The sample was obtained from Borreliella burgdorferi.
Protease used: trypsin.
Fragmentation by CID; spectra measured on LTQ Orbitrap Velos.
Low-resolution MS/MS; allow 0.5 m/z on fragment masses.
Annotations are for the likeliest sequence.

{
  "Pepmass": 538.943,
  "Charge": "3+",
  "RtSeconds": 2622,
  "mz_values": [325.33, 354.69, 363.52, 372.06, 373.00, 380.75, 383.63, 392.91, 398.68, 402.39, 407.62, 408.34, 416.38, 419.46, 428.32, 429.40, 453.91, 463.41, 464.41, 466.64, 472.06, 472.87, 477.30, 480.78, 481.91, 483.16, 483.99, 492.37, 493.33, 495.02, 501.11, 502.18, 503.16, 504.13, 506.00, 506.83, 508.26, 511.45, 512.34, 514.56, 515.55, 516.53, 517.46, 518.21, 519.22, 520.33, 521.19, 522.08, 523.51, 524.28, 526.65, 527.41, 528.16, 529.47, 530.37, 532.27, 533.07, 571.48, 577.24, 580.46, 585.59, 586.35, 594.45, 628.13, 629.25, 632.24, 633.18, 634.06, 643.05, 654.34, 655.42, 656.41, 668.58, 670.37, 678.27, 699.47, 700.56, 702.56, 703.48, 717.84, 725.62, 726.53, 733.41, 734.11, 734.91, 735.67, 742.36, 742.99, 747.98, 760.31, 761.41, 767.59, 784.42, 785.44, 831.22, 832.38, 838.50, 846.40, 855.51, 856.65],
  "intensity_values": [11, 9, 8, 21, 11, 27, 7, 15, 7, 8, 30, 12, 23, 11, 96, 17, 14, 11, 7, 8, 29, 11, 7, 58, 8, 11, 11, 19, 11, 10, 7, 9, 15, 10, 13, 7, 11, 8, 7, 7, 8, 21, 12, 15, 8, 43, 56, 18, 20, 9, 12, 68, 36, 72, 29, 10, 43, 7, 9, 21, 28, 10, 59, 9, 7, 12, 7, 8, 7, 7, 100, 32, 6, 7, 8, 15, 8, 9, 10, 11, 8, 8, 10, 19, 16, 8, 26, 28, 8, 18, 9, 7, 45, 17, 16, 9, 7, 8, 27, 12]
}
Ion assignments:
- y7²⁺, 392.91
- b7²⁺, 416.38
- y4, 428.32
- y4 M+1, 429.40
- b8²⁺, 480.78
- y9²⁺, 492.37
- b4, 503.16
- precursor-H2O³⁺, 533.07
- b10²⁺, 594.45
- b5, 632.24
- b5 M+1, 633.18
- b11²⁺, 643.05
- y6, 655.42
- y6 M+1, 656.41
- b12²⁺, 699.47
- y13²⁺ or b6-H2O, 742.36
- b6, 760.31
- b6 M+1, 761.41
- y7, 784.42
- y7 M+1, 785.44
- y8, 855.51
- y8 M+1, 856.65
First choice: MKENEQAENLPIAK - 99%
Formula: C68H115N19O24S
Matched intensity: 37%
Bonds covered: 8 of 13
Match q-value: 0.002
Protein: Methionine--tRNA ligase (metG, Q44951)
Measured neutral mass: 1613.807 Da
Specificity: one end was not made by the enzyme
Stretches of unproven order: M1-N4, N9-L10, A13-K14